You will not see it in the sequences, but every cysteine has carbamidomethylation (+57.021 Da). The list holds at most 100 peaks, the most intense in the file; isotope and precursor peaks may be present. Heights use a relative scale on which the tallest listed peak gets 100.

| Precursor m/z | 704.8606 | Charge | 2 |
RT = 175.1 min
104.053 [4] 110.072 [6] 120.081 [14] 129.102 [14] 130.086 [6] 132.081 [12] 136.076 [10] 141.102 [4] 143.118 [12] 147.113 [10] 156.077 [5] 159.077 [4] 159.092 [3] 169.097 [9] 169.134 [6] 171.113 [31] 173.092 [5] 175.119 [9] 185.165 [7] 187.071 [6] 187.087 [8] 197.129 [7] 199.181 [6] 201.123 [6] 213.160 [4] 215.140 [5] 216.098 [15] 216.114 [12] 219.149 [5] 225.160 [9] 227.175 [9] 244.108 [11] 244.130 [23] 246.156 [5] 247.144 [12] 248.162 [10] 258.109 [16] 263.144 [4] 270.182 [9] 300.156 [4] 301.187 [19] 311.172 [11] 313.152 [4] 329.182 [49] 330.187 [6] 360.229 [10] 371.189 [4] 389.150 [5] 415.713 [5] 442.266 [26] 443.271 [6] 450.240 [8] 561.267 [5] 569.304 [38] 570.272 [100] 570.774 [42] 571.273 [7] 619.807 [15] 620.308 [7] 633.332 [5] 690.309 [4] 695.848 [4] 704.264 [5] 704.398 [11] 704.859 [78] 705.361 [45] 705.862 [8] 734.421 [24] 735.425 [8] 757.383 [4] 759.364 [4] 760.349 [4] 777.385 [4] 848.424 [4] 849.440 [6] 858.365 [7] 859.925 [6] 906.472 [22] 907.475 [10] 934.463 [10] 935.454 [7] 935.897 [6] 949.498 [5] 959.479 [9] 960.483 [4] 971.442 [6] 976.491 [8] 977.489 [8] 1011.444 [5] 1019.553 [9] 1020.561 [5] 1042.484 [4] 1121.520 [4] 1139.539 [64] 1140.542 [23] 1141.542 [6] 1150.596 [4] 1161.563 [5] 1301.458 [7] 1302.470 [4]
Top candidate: GLVPAIEAADAMTK plus a sodium ion in place of a proton (+21.982 Da), site not determined, high, 90%
Observed mass: 1407.707 Da
Peaks accounted for: 570.272 is y11^2+, 704.859 is precursor^2+, 1139.539 is y11, 705.361 is precursor^2+ 13C, 570.774 is y11^2+ 13C, 171.113 is b2, 1140.542 is y11 13C, 619.807 is y12^2+, 129.102 is y1-18, 143.118 is a2, 248.162 is y2, 147.113 is y1, 270.182 is b3, 959.479 is b10, 705.862 is precursor^2+ 13C2, 450.240 is y4, 620.308 is y12^2+ 13C, 571.273 is y11^2+ 13C2, 858.365 is y8, 971.442 is y9, 130.086 is y1-17, 1141.542 is y11 13C2, 1161.563 is b12, 561.267 is y11-18^2+, 1042.484 is y10, 104.053 is Imm-M, 960.483 is b10 13C, 1121.520 is y11-18, 695.848 is precursor-18^2+

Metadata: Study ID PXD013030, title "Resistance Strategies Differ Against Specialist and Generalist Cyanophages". Sample conditions: organism: Synechococcus; treatment: cyanophage infection. The proteins were cleaved with trypsin. Fragmentation was carried out by HCD, with Q Exactive as the instrument.